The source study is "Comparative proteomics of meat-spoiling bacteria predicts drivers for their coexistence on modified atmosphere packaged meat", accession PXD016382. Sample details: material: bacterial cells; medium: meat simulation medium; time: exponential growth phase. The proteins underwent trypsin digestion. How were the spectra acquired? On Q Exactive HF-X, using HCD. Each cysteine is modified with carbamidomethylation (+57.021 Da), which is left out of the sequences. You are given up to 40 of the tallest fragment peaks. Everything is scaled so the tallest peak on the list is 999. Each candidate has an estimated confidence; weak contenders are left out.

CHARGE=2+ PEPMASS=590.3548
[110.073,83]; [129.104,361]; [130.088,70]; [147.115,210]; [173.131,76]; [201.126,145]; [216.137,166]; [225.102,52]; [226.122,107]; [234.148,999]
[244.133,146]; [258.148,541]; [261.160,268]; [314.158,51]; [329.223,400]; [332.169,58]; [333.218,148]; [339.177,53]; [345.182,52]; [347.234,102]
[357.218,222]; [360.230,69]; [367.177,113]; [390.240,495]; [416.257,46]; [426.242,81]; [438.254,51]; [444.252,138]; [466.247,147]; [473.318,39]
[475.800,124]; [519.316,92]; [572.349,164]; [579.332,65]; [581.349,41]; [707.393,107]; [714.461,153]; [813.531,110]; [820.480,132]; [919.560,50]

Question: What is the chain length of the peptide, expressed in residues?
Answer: Its length is 11 residues.

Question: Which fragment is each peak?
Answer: y(1) (147.12) | y(2) (261.16) | y(3) (360.23) | y(4) (473.32) | y(6) (714.46) | y(7) (813.53) | y(8)++ (475.80) | y(9)++ (519.32) | b(4) (367.18) | b(5) (466.25) | b(6) (579.33) | b(7) (707.39) | b(8) (820.48) | y(1)-H2O (129.10) | y(1)-NH3 (130.09) | y(2)-NH3 (244.13) | a(5) (438.25) | precursor-H2O++ (581.35) | immonium H (110.07)

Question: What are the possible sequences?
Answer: AASHVLQLVNK
Estimated confidence: 0.99
Close rivals: none

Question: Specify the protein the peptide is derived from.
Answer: Alpha/beta hydrolase (BTBSAS_10145, A0A1D2K034, Brochothrix thermosphacta), residues 334 to 344.